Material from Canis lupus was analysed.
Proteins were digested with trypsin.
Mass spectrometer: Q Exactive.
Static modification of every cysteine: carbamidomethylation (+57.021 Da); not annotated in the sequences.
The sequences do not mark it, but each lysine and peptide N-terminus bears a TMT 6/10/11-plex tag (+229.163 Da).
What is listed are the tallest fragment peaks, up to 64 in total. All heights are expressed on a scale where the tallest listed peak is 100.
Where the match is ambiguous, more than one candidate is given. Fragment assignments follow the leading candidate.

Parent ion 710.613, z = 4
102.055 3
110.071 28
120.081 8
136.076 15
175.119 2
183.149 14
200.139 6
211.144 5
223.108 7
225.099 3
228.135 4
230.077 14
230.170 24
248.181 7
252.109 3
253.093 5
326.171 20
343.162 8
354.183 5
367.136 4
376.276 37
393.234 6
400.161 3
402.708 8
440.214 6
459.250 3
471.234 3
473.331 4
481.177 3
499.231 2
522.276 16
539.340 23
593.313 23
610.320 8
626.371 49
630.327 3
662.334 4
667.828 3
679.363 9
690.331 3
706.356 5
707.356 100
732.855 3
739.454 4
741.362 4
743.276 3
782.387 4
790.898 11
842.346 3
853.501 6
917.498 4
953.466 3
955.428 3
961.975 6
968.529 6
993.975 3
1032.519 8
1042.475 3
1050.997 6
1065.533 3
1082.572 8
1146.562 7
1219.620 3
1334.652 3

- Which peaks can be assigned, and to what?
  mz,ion
376.276,y1 +K
539.340,y2 +Y
626.371,y3 +S
739.454,y4 +I
853.501,y5 +N
968.529,y6 +D
1082.572,y7 +N
1219.620,y8 +H
610.320,y8^2
1334.652,y9 +D
667.828,y9^2
741.362,y10^2 +F
790.898,y11^2 +V
961.975,y14^2 +DNI
393.234,b1 +Y
522.276,b2 +E
593.313,b3 +A
707.356,b4 +N
917.498,b6 +PL
1032.519,b7 +D
1146.562,b8 +N
993.975,b15^2
1050.997,b16^2 +N
1065.533,y7-NH3
732.855,y10-NH3^2
782.387,y11-NH3^2
953.466,y14-NH3^2
690.331,b4-NH3
1042.475,b16-NH3^2
679.363,a4
706.356,parent-NH3^4
183.149,internal PL-CO
200.139,internal NI-CO
211.144,internal PL
225.099,internal DH-CO
228.135,internal NI
230.077,internal DN
252.109,internal HN
253.093,internal DH
326.171,internal PLD
343.162,internal LDN
367.136,internal DHN
400.161,internal FDH
440.214,internal NPLD
481.177,internal HNDN
499.231,internal VFDH
102.055,imm. E
110.071,imm. H
120.081,imm. F
136.076,imm. Y
230.170,tag ion

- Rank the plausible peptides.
  1) YEANPLDNIVFDHNDNISYK	0.99

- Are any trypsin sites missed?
  None.

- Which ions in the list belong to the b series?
  b1, b2, b3, b4, b6, b7, b8, b15 and b16.

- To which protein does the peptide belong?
  Complement factor H (CFH, A0A8I3Q044), residues 757 to 776.